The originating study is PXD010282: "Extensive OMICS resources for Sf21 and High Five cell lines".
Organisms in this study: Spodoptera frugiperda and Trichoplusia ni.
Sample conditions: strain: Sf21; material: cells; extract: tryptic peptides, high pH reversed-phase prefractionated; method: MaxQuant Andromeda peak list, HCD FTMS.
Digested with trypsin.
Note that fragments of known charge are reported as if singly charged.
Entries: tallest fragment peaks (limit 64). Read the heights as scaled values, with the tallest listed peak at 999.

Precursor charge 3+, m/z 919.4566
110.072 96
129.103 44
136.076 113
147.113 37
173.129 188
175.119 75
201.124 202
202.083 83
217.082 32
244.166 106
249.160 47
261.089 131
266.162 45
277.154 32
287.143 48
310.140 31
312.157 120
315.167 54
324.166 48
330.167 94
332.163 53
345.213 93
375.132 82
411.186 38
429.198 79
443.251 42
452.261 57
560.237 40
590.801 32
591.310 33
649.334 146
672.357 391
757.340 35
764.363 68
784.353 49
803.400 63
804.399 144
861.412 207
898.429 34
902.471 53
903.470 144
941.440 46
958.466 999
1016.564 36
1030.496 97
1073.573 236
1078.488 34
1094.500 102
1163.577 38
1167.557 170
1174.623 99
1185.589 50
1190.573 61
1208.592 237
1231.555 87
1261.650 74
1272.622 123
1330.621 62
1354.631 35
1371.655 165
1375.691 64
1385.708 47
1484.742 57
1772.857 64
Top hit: VSHKPDTESNLYISNLPPDMTLER (0.90)
PTMs: none | Monoisotopic mass: 2755.3487 Da | Bond coverage: 11 of 23 | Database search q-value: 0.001 | Order taken from the database: V1-H3, P5-L11, N15-L16, M20-E23
Peak labels:
110.072  Imm-H
136.076  Imm-Y
173.129  int. IS-CO
175.119  y1
201.124  int. IS
202.083  int. SN
217.082  int. DT
249.160  int. LY-CO
266.162  int. HK
277.154  int. LY
310.140  int. PPD
315.167  int. SNL
324.166  b3
452.261  b4
649.334  y5
764.363  y6
861.412  y7
941.440  y8-NH3
958.466  y8
1078.488  b10-NH3
1185.589  y10
1190.573  b11-H2O
1208.592  b11
1272.622  y11
1354.631  b12-NH3
1371.655  b12
1385.708  y12
1484.742  b13